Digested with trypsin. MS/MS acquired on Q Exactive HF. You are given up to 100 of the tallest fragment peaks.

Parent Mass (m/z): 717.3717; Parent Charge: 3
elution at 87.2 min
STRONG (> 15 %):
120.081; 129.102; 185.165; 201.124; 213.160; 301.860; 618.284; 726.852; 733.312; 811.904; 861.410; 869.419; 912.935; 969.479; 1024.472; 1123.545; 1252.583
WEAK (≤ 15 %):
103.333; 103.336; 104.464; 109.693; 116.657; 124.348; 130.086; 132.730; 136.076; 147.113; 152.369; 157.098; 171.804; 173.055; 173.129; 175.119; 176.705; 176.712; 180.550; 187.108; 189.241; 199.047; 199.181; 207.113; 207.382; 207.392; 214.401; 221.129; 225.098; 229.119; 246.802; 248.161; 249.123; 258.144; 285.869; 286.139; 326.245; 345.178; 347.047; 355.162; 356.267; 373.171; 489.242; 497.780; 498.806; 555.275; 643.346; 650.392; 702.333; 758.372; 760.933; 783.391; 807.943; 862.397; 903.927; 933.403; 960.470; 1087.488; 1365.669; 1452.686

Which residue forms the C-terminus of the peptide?
R, that is, arginine.

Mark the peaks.
175.119 [y_1] | 489.242 [y_4] | 618.284 [y_5] | 733.312 [y_6] | 861.410 [y_7] | 1024.472 [y_8] | 1123.545 [y_9] | 1252.583 [y_10] | 1365.669 [y_11] | 1452.686 [y_12] | 726.852 [y_12^2] | 783.391 [y_13^2] | 811.904 [y_14^2] | 869.419 [y_15^2] | 912.935 [y_16^2] | 969.479 [y_17^2] | 213.160 [b_2] | 326.245 [b_3] | 903.927 [y_16-H2O^2] | 960.470 [y_17-H2O^2] | 185.165 [a_2] | 173.055 [int. N(+0.98)G] | 173.129 [int. IS-CO] | 201.124 [int. IS] | 229.119 [int. EV] | 258.144 [int. GLS] | 286.139 [int. N(+0.98)GL] | 355.162 [int. KDE-H2O] | 373.171 [int. KDE] | 136.076 [imm(Y)]

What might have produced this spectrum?
* LVISN(+0.98)GLSLEVYKDEANER (confident, 99%)

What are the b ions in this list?
b2 and b3.

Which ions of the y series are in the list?
y1, y4, y5, y6, y7, y8, y9, y10, y11, y12, y13, y14, y15, y16 and y17.

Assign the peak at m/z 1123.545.
Identity of m/z 1123.545: y_9 - the last 9 residues (VYKDEANER), charge 1+.

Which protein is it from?
Uncharacterized protein (AWC38_SpisGene19251, A0A2B4RJP6), residues 191 to 209.